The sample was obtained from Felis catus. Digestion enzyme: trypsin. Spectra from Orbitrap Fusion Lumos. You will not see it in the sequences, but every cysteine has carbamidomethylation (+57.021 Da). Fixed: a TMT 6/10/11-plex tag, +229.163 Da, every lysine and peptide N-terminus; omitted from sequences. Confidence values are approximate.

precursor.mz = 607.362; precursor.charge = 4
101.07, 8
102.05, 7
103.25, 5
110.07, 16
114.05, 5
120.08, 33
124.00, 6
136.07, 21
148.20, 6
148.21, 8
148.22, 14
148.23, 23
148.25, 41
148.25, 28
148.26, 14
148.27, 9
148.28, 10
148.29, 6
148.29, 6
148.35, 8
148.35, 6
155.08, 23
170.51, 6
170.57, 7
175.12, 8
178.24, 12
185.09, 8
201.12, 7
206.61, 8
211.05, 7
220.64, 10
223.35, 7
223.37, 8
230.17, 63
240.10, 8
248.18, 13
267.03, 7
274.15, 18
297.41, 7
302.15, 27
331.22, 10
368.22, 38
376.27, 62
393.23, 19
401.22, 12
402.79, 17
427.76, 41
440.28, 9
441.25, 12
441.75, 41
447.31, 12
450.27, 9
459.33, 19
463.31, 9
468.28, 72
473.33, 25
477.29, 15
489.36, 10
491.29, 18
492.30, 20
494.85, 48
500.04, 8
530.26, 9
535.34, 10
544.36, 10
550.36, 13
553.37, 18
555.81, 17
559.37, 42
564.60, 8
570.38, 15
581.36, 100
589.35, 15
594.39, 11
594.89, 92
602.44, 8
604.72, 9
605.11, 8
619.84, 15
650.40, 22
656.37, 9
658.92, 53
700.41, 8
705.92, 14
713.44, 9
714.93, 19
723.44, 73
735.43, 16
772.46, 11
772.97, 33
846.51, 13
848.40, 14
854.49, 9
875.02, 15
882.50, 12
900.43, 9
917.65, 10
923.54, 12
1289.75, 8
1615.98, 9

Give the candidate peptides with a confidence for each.
THLPGFVEQAEALKAK
Reliability: 99%

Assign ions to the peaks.
- b3, 581.36
- y7++, 594.89
- y9++, 723.44
- b2, 468.28
- cleaved tag, 230.17
- y1, 376.27
- y8++, 658.92
- y5++, 494.85
- y6++, 559.37
- b6++, 441.75
- b5++, 368.22
- y10++, 772.97
- F immonium, 120.08
- int PGF, 302.15
- int PG, 155.08
- y8-NH3++, 650.40
- y4++, 459.33
- y9-NH3++, 714.93
- b7++, 491.29
- a3, 553.37
- y3++, 402.79
- b8++, 555.81
- b5, 735.43
- H immonium, 110.07
- y12++, 875.02
- b9++, 619.84
- y6-H2O++, 550.36
- y11++, 846.51
- int PGFV, 401.22
- y13++, 923.54
- b6, 882.50
- y2, 447.31
- y4, 917.65
- b1, 331.22
- b2-H2O, 450.27
- a2, 440.28
- int PGFVE, 530.26
- Q immonium, 101.07
- E immonium, 102.05

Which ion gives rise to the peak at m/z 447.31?
At m/z 447.31: y2, corresponding to the last 2 residues (AK), charge 1+.

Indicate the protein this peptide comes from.
Peroxiredoxin-5 (A0ABI7YRC6), residues 49 to 64.

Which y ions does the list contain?
y1, y2, y3, y4, y5, y6, y7, y8, y9, y10, y11, y12 and y13.

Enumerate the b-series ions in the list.
b1, b2, b3, b5, b6, b7, b8 and b9.